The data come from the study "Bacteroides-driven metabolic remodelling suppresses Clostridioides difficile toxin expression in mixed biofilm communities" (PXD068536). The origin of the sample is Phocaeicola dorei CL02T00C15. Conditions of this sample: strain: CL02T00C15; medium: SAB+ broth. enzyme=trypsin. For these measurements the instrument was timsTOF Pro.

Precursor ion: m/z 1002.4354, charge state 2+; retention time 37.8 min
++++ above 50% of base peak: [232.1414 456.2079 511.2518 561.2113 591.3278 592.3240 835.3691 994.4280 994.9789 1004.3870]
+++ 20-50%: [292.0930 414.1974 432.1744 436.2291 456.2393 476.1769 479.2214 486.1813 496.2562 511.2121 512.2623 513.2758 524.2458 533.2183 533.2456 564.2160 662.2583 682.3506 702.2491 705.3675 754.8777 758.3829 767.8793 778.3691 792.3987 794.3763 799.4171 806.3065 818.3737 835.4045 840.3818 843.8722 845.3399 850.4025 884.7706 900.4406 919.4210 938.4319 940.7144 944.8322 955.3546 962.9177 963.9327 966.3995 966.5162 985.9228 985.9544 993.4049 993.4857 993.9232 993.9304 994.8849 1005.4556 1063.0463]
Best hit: MWNETGSGYDASNPYVGR
P(correct): 99%
Modifications: none
Precursor error: +4.1 ppm
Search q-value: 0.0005
Source protein: RagB/SusD family nutrient uptake outer membrane protein (DWW04_15445, A0A0K2HQI7)
Residues: 335-352
Precursor neutral mass: 2002.856 Da
Order not shown by the fragments: M1-W2, G6-S7, G8-A11, P14-V16, G17-R18
Peak identities: 232.14 y2 | 432.17 b3 | 533.22 a4 | 561.21 b4 | 591.33 y5 | 662.26 b5 | 702.25 b6-NH3 | 705.37 y6 | 792.40 y7 | 806.31 b7 | 835.37 y16-NH3++ | 843.87 y16++ | 993.92 precursor-NH3++ | 994.43 precursor-NH3++ M+1